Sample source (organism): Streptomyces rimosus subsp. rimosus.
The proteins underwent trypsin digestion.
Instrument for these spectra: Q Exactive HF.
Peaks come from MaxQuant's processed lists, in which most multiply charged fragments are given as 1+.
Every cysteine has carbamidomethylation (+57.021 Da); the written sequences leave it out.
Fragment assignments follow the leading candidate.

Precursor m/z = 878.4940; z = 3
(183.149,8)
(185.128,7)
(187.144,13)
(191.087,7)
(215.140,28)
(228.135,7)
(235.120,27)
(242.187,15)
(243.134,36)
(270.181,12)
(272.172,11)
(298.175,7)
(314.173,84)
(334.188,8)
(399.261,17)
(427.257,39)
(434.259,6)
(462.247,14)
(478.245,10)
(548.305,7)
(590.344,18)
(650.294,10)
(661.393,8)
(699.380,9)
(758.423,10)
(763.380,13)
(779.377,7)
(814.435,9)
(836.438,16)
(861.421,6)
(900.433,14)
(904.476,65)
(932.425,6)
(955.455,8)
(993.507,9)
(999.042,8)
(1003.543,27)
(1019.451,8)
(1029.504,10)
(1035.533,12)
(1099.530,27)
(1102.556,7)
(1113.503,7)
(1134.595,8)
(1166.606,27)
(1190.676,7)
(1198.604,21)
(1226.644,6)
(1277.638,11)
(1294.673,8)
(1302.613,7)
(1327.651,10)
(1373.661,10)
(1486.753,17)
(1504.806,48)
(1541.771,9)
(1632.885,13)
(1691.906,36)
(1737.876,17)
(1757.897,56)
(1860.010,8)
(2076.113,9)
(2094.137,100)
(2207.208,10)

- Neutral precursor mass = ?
  Multiplying (m/z − 1.00728) by 3 gives a neutral mass of 2632.460 Da.

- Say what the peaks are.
  434.259,y4
548.305,y5 +N
661.393,y6 +L
904.476,y9 +GGE
1003.543,y10 +V
1166.606,y11 +Y
1294.673,y12 +Q
1504.806,y14 +PI
1632.885,y15 +K
1860.010,y17 +VQ
999.042,y18++ +H
2094.137,y19 +P
2207.208,y20 +L
243.134,b2 +LE
314.173,b3 +A
427.257,b4 +L
1277.638,y12-NH3
2076.113,y19-H2O
215.140,a2
399.261,a4
185.128,int AL
228.135,int VQ
235.120,int PH
334.188,int PHV
462.247,int PHVQ
590.344,int PHVQK

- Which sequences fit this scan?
  - LEALLPHVQKPIQYVGGELNSTVK: 0.99

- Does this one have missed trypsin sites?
  None.

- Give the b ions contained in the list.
  b2, b3 and b4.

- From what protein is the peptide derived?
  Radical SAM superfamily protein (SRIMR7_27150, A0ABY3Z8I3), residues 15 to 38.